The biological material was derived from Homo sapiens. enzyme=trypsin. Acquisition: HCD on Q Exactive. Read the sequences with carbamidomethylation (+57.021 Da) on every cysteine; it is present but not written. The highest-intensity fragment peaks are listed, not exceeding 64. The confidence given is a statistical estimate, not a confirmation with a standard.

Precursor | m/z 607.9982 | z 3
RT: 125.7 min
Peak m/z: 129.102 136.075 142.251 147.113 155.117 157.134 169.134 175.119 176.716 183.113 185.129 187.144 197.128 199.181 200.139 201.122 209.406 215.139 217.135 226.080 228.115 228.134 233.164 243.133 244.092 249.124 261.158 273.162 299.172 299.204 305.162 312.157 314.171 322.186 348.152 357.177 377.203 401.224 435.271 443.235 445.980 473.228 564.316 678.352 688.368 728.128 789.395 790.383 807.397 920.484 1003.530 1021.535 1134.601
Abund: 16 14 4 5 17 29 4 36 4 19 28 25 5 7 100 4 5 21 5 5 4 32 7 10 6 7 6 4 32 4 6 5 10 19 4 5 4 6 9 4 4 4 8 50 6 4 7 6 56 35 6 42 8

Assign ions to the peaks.
200.139 is a2, 807.397 is y6, 678.352 is y5, 1021.535 is y8, 175.119 is y1, 920.484 is y7, 228.134 is b2, 299.172 is b3, 157.134 is int. IA-CO, 185.129 is int. IA, 187.144 is int. LT-CO, 215.139 is int. LT, 322.186 is y2, 243.133 is int. IE, 314.171 is int. AIE, 435.271 is y3, 1134.601 is y9, 564.316 is y4, 789.395 is y6-H2O, 233.164 is int. FL-CO, 305.162 is y2-NH3, 1003.530 is y8-H2O, 261.158 is int. FL, 790.383 is y6-NH3, 244.092 is int. EN, 688.368 is b6, 197.128 is int. LT-H2O, 226.080 is int. EN-H2O, 357.177 is int. LEN

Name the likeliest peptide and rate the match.
NIAIEFLTLENEIFR 99%